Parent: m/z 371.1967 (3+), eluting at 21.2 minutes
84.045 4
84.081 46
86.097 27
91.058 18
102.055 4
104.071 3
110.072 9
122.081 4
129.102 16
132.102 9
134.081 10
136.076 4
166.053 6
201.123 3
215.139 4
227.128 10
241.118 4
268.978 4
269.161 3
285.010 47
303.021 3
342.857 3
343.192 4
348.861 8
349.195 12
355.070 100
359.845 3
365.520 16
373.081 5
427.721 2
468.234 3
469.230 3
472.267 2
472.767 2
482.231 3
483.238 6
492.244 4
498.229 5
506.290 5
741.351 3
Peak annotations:
ion	m/z
y1 +L	132.102
y2 +H	269.161
y4 +ND	498.229
y6 +DK	741.351
y7²⁺ +I	427.721
y8²⁺ +E	492.244
y8-H2O²⁺	483.238
b2-NH3	241.118
b4-NH3	469.230
b8-NH3²⁺	482.231
p-NH3³⁺	365.520
immonium E-H2O	84.045
immonium K-NH3	84.081
immonium L/I	86.097
immonium E	102.055
immonium H	110.072
Peptide call: KEIDKNDHL, probability 0.99
Monoisotopic mass: 1110.5669 Da
Precursor mass error: +1.2 ppm
Intensity explained: 35%
Backbone bonds with an ion: 6 of 8
Protein: Melanoma-associated antigen D2 (MAGED2, Q9UNF1)
Taxon: Homo sapiens
Order taken from the database: D4-K5, N6-D7

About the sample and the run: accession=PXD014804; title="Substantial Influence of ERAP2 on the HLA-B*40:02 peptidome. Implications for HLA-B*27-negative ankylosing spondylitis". This one is from Homo sapiens. Note that the peptides were measured with no protease digestion. Setup: Q Exactive, HCD.